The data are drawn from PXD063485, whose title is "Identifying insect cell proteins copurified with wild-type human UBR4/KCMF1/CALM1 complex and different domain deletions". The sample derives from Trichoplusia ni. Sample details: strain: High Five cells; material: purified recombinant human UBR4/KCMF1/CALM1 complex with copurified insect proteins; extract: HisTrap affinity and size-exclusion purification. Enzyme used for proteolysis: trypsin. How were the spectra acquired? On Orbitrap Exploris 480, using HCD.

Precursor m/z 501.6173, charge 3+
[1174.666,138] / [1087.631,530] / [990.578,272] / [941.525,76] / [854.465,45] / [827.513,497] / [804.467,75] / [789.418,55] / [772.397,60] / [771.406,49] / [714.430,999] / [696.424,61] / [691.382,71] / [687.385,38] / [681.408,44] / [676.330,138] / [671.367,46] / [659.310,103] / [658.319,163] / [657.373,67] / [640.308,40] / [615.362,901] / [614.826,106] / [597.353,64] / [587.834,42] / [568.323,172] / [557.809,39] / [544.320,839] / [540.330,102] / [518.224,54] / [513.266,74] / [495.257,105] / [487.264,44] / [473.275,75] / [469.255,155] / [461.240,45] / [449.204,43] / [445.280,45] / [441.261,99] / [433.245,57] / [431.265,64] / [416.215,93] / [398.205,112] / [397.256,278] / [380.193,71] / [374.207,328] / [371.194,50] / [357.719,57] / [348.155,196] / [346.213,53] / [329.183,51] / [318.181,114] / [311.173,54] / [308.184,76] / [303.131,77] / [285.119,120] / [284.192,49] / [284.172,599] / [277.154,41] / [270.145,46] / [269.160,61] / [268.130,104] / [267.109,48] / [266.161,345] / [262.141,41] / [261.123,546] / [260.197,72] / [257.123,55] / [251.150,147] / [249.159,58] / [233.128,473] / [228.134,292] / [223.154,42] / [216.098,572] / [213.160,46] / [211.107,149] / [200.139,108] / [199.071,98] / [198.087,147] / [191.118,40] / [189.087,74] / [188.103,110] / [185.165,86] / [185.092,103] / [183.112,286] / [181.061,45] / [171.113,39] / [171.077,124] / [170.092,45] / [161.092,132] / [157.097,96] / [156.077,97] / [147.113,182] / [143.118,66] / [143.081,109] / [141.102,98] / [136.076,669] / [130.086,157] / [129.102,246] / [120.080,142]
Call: INTSPYIVAFLHK - 99%
Modified residues: none; Elemental formula: C72H111N17O18; Bond coverage: 11 of 12; From protein: Uncharacterized protein LOC113501131 (LOC113501131, A0A7E5WC35); Position in protein: 28-40; Observed mass: 1501.830 Da; Order not shown by the fragments: I1-N2
Fragment ions: 147.113 = y(1)+, 284.172 = y(2)+, 397.256 = y(3)+, 544.320 = y(4)+, 615.362 = y(5)+, 308.184 = y(5)++, 714.430 = y(6)+, 357.719 = y(6)++, 827.513 = y(7)+, 990.578 = y(8)+, 1087.631 = y(9)+, 1174.666 = y(10)+, 587.834 = y(10)++, 228.134 = b(2)+, 329.183 = b(3)+, 416.215 = b(4)+, 513.266 = b(5)+, 676.330 = b(6)+, 789.418 = b(7)+, 129.102 = y(1)-H2O+, 130.086 = y(1)-NH3+, 266.161 = y(2)-H2O+, 211.107 = b(2)-NH3+, 311.173 = b(3)-H2O+, 398.205 = b(4)-H2O+, 495.257 = b(5)-H2O+, 658.319 = b(6)-H2O+, 659.310 = b(6)-NH3+, 771.406 = b(7)-H2O+, 200.139 = a(2)+, 143.118 = internal-VA-CO, 157.097 = internal-SP-CO, 161.092 = internal-TS-CO, 171.077 = internal-TS-H2O, 171.113 = internal-VA, 185.092 = internal-SP, 185.165 = internal-IV-CO, 188.103 = internal-NT-CO, 189.087 = internal-TS, 198.087 = internal-NT-H2O, 213.160 = internal-IV, 216.098 = internal-NT, 223.154 = internal-LH-CO, 233.128 = internal-PY-CO, 249.159 = internal-YI-CO, 251.150 = internal-LH, 261.123 = internal-PY, 277.154 = internal-YI, 285.119 = internal-NTS-H2O, 303.131 = internal-NTS, 318.181 = internal-VAF, 348.155 = internal-SPY, 374.207 = internal-PYI, 431.265 = internal-IVAF, 449.204 = internal-TSPY, 461.240 = internal-SPYI, 469.255 = internal-AFLH, 473.275 = internal-PYIV, 691.382 = internal-PYIVAF, 120.080 = imm. F, 136.076 = imm. Y